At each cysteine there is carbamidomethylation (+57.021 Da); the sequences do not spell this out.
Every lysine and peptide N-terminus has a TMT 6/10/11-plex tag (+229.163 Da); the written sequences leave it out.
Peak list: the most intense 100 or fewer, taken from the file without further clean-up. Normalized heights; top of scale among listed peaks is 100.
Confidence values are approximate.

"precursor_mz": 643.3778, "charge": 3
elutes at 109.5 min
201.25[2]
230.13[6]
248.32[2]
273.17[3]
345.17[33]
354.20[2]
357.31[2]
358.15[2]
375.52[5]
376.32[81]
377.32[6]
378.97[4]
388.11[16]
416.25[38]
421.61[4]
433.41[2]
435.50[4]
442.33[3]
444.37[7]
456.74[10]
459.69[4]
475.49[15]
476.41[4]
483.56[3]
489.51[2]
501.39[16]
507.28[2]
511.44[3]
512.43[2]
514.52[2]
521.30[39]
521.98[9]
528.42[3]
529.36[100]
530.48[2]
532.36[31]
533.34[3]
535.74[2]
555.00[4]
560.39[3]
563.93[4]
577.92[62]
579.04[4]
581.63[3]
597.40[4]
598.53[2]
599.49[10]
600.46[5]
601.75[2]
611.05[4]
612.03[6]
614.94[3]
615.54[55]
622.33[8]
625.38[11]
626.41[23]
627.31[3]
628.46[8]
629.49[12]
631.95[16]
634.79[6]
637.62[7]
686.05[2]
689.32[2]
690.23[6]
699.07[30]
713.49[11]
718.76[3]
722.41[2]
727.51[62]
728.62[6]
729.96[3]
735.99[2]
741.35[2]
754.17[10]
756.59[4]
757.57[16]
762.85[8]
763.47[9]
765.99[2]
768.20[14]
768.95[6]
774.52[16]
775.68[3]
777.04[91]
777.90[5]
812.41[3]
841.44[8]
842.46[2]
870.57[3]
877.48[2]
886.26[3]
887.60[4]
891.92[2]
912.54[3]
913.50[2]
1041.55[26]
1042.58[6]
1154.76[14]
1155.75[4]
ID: QELIQAEIQNGVK [confident]
Mods: only the fixed ones | Theoretical neutral mass: 1927.1144 Da | Mass error: -1.5 ppm | Cleavages seen: 8 of 12 | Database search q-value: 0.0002 | Protein match: Aminoacyl tRNA synthase complex-interacting multifunctional protein 1 (AIMP1, Q12904) | Residues whose order the peaks leave open: Q1-I4, Q9-N10
Fragment annotation: y1 376.32; y1 isotope 377.32; y5++ 388.11; y6++ 444.37; b6++ 456.74; y2 475.49; y2 isotope 476.41; b7++ 521.30; y3 532.36; y3 isotope 533.34; b8++ 577.92; y9-H2O++ 599.49; y4-H2O 628.46; y4-NH3 629.49; b10++ 699.07; b4 713.49; b11++ 727.51; y5-NH3 757.57; b12-H2O++ 768.20; y5 774.52; y5 isotope 775.68; b12++ 777.04; b5 841.44; b5 isotope 842.46; y6 887.60; b6 912.54; b6 isotope 913.50; b7 1041.55; b7 isotope 1042.58; b8 1154.76; b8 isotope 1155.75

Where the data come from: Source species: Homo sapiens. Cleavage enzyme: trypsin. Acquired on Orbitrap Fusion Lumos with CID. Fragment masses are of low resolution, good to about 0.5 m/z.